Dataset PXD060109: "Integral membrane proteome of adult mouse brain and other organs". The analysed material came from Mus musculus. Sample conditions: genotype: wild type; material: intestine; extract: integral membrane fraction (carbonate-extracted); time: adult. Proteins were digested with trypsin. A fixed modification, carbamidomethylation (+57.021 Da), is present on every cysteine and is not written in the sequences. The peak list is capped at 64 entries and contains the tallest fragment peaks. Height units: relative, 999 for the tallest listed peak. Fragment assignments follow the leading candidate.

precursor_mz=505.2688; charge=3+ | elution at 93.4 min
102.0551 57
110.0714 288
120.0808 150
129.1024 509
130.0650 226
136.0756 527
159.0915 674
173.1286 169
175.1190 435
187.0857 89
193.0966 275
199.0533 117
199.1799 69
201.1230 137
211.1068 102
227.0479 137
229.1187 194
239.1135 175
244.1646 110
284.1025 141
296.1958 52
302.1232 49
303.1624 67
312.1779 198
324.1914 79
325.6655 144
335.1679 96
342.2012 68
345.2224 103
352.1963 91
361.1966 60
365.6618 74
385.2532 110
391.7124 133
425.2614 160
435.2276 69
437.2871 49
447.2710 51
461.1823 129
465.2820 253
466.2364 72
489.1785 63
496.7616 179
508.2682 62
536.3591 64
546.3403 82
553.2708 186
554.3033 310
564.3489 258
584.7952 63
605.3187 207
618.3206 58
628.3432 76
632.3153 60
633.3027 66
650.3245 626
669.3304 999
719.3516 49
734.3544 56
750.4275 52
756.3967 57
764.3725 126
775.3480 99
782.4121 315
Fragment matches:
110.07	imm(H)
136.08	imm(Y)
159.09	imm(W)
175.12	y(1)
239.11	b(2)
325.67	y(5)++
352.20	b(3)
437.29	a(4)
447.27	b(4)-H2O
465.28	b(4)
466.24	y(3)
546.34	b(5)-H2O
553.27	y(4)
564.35	b(5)
632.32	y(5)-H2O
633.30	y(5)-NH3
650.32	y(5)
750.43	b(6)
764.37	y(6)
Call: HTLLVWNPSQYR
Estimated confidence: 0.99
Molecular formula: C70H104N20O18
Precursor error: +0.5 ppm
Bond coverage: 9 of 11
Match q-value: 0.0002
Residues the ladder does not order: H1-T2, Q10-Y11